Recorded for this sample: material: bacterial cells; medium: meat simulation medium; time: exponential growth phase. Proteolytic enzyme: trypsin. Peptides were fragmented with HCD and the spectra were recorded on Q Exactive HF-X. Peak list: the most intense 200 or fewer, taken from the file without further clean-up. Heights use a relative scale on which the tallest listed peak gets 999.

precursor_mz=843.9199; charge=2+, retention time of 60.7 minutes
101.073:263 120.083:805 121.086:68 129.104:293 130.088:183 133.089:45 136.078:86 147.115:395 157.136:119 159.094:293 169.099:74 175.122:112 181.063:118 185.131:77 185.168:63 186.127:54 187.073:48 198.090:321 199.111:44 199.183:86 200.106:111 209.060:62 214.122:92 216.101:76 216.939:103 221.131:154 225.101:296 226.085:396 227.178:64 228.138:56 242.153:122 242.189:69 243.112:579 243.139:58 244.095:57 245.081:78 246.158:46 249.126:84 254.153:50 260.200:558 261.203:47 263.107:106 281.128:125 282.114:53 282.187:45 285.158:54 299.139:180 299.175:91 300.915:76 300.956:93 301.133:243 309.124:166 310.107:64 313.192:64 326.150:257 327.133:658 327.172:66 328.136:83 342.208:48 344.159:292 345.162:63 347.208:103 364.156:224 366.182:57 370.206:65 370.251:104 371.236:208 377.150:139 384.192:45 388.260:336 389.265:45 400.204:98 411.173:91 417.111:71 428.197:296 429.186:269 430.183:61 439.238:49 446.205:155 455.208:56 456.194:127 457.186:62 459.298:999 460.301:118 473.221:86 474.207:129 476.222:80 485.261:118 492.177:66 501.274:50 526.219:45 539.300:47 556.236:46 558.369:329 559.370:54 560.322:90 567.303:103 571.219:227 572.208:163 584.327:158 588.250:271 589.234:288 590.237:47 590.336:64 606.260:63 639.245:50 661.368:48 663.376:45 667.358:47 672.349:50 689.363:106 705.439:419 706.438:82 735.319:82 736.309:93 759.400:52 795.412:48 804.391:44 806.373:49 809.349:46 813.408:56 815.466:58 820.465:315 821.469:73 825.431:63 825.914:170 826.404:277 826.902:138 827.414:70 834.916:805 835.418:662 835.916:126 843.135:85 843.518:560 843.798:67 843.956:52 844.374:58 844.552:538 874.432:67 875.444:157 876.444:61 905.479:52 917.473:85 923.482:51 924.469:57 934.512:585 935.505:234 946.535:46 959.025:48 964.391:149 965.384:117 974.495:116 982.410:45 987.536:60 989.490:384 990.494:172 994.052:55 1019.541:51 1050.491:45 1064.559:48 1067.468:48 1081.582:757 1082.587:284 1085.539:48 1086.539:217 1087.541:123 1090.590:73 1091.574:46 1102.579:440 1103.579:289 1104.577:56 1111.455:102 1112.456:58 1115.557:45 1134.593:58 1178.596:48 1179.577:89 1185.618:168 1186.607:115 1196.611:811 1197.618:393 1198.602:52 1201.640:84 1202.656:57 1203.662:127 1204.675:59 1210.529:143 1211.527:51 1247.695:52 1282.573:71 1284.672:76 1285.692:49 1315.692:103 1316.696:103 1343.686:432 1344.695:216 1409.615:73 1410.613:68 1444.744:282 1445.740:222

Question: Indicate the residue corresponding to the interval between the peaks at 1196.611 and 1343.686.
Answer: The gap comes to 147.075. The residue that fits is phenylalanine (F), residue mass 147.068.

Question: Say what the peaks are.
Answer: y1 at 147.115 | y2 at 260.200 | y3 at 388.260 | y4 at 459.298 | y5 at 558.369 | y6 at 705.439 | y7 at 820.465 | y8 at 934.512 | y9 at 1081.582 | y10 at 1196.611 | y11 at 1343.686 | y11^2 at 672.349 | b2 at 243.112 | b3 at 344.159 | b5 at 606.260 | b8 at 982.410 | y1-H2O at 129.104 | y1-NH3 at 130.088 | y2-H2O at 242.189 | y3-H2O at 370.251 | y3-NH3 at 371.236 | y9-NH3 at 1064.559 | y10-H2O at 1178.596 | y10-NH3 at 1179.577 | b2-H2O at 225.101 | b2-NH3 at 226.085 | b3-H2O at 326.150 | b3-NH3 at 327.133 | b4-H2O at 473.221 | b4-NH3 at 474.207 | b5-H2O at 588.250 | b5-NH3 at 589.234 | b6-H2O at 735.319 | b6-NH3 at 736.309 | b8-H2O at 964.391 | b9-H2O at 1111.455 | b10-H2O at 1210.529 | a1 at 101.073 | prec-H2O^2 at 834.916 | int(NT-H2O) at 198.090 | int(AQ) at 200.106 | int(NT) at 216.101 | int(TF-CO) at 221.131 | int(QL) at 242.153 | int(TF) at 249.126 | int(FD) at 263.107 | int(VAQ) at 299.175 | int(AQL) at 313.192 | int(TFD) at 364.156 | int(DFN) at 377.150 | int(NDFV) at 476.222 | int(DFND) at 492.177 | imm. F at 120.083 | imm. F iso1 at 121.086 | y2 iso1 at 261.203 | b3-NH3 iso1 at 328.136 | b3 iso1 at 345.162 | y3 iso1 at 389.265 | y4 iso1 at 460.301 | y5 iso1 at 559.370 | b5-NH3 iso1 at 590.237 | y6 iso1 at 706.438 | y7 iso1 at 821.469 | prec-H2O^2 iso1 at 835.418 | prec-H2O^2 iso2 at 835.916 | y9 iso1 at 1082.587 | b9-H2O iso1 at 1112.456 | y10 iso1 at 1197.618 | b10-H2O iso1 at 1211.527 | y11 iso1 at 1344.695

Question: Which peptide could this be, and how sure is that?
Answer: QNTFDFNDFVAQLK 99%